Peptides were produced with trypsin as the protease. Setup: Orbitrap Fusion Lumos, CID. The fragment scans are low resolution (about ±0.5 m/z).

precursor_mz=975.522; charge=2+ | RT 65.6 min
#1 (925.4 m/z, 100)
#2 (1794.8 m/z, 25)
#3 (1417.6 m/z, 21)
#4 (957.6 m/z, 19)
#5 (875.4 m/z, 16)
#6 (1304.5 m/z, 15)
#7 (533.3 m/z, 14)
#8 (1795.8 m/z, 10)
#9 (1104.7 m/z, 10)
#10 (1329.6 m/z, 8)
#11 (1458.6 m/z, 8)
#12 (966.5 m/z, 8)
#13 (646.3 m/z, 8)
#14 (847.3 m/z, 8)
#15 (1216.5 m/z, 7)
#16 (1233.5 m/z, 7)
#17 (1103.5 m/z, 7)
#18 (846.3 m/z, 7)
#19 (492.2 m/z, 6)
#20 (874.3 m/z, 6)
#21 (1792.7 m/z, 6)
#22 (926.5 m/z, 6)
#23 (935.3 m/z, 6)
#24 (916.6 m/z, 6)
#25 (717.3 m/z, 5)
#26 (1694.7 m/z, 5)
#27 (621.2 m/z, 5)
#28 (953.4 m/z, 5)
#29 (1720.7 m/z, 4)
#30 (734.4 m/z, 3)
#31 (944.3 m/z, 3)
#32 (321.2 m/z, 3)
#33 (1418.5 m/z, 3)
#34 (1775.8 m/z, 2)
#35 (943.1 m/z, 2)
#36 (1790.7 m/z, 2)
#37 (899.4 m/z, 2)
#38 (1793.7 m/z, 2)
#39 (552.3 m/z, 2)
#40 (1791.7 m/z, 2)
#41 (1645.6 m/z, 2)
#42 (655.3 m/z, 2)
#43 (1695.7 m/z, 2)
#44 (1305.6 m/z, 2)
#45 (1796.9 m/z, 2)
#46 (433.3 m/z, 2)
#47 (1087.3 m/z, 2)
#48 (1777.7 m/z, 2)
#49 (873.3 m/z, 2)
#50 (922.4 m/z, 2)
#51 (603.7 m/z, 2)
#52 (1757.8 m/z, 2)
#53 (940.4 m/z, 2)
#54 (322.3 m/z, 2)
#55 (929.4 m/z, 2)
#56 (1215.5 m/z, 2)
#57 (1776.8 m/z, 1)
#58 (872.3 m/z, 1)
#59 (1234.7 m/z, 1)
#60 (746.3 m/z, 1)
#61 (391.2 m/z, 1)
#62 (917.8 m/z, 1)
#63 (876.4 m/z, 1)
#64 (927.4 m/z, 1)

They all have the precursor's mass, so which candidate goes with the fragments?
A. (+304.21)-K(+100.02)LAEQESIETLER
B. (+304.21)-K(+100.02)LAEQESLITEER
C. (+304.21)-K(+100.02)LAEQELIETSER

C. The number of matched b and y ions is 12 for A, 13 for B and 19 for C.

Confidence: 90%
Interpreted peaks: {"y4": 492.2, "b1": 533.3, "b6(2+)": 552.3, "y5": 621.2, "b2": 646.3, "b3": 717.3, "y6": 734.4, "b4": 846.3, "y7": 847.3, "b5-NH3": 957.6, "prec-H2O(2+)": 966.5, "b6": 1103.5, "y9": 1104.7, "y10-H2O": 1215.5, "b7": 1216.5, "y10": 1233.5, "y10+i": 1234.7, "y11": 1304.5, "y11+i": 1305.6, "b8": 1329.6, "y12": 1417.6, "y12+i": 1418.5, "b9": 1458.6, "b12-H2O": 1757.8, "b12": 1775.8, "b12+i": 1776.8}